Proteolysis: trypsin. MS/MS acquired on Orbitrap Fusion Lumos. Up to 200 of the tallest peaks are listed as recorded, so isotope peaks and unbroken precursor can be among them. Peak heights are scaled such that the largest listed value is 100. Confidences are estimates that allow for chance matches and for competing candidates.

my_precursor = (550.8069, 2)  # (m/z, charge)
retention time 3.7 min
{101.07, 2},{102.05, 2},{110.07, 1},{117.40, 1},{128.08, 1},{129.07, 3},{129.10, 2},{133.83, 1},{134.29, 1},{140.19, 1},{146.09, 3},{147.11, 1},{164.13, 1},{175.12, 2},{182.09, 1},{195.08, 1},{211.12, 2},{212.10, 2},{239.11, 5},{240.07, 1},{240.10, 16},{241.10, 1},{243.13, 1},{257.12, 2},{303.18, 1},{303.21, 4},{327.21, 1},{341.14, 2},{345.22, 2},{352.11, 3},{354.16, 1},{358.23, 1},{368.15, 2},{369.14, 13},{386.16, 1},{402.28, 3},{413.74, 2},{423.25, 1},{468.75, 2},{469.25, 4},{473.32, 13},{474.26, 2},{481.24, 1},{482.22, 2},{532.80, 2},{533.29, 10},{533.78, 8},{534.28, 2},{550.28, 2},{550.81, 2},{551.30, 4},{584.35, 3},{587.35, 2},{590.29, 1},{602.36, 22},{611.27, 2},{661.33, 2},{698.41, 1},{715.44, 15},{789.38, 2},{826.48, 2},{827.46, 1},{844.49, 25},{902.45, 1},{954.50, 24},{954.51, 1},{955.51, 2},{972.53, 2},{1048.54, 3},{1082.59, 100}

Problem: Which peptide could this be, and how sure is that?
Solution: QQELEAVRK (prob. 0.99)

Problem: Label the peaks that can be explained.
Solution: a1 101.07; immonium E 102.05; y1-H2O 129.10; y1 147.11; b2-H2O 239.11; b2-NH3 240.10; b2-NH3 iso1 241.10; int. EL 243.13; b2 257.12; y2 303.21; int. AVR 327.21; y6++ 358.23; b3-H2O 368.15; b3-NH3 369.14; b3 386.16; y3 402.28; y7-H2O++ 413.74; b8-H2O++ 468.75; y4 473.32; b4-H2O 481.24; b4-NH3 482.22; y5-H2O 584.35; y5 602.36; b5-NH3 611.27; y6 715.44; y7-H2O 826.48; y7-NH3 827.46; y7 844.49; b8 954.50; b8 iso1 955.51

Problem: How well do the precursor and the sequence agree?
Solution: The calculated m/z equals 550.8066; accordingly, the error equals +0.6 ppm.

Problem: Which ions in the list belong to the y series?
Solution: y1, y2, y3, y4, y5, y6 and y7.

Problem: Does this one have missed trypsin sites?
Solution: 1 found, after R8.